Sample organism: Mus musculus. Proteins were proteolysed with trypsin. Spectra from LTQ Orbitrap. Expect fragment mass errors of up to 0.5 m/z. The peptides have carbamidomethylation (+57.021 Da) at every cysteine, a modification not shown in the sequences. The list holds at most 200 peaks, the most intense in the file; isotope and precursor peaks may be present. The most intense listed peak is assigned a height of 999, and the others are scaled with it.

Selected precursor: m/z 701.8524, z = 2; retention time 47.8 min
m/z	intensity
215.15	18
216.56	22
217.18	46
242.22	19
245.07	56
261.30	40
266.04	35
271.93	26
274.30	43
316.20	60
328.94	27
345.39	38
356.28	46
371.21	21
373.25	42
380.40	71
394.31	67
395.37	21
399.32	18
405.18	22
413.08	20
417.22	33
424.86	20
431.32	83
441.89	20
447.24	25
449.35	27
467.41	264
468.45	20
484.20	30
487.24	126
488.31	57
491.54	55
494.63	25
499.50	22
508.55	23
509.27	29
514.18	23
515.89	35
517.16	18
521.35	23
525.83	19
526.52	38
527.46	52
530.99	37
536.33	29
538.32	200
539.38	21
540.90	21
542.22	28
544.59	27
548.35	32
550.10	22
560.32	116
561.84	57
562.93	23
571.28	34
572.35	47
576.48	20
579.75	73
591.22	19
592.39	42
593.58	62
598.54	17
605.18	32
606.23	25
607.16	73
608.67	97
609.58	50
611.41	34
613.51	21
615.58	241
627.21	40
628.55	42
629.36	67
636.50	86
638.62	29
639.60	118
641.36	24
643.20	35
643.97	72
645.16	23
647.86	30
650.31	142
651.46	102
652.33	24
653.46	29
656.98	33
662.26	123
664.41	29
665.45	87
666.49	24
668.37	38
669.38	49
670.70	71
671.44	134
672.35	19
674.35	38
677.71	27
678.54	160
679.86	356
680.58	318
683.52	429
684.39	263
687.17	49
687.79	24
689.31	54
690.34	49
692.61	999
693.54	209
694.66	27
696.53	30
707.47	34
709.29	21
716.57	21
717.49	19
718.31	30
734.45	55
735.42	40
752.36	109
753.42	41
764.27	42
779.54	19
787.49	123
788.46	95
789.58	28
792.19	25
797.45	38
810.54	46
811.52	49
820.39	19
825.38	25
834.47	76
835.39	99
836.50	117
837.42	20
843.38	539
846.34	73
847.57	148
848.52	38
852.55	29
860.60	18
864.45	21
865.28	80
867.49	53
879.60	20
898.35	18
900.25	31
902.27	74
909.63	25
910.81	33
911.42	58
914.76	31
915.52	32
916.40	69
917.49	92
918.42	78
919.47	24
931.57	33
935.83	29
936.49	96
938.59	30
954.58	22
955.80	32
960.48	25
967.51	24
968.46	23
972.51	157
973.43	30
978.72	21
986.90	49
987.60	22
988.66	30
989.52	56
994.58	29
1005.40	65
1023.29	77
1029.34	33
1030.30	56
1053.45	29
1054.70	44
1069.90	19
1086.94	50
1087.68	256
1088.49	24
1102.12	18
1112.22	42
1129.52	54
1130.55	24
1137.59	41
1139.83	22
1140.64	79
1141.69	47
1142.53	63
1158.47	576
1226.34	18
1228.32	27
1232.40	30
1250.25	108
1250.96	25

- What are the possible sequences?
  MLADEFGTASNIK(+6.02) - 99%

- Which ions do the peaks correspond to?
  467.41 → y4
538.32 → y5
639.60 → y6
843.38 → y8
972.51 → y9
487.24 → y9^2
1087.68 → y10
1158.47 → y11
636.50 → y12^2
245.07 → b2
316.20 → b3
431.32 → b4
560.32 → b5
764.27 → b7
865.28 → b8
936.49 → b9
542.22 → b5-H2O
689.31 → b6-H2O
217.18 → a2
692.61 → parent-H2O^2
468.45 → y4 13C
539.38 → y5 13C
973.43 → y9 13C
1088.49 → y10 13C

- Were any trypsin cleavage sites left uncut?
  No missed cleavages.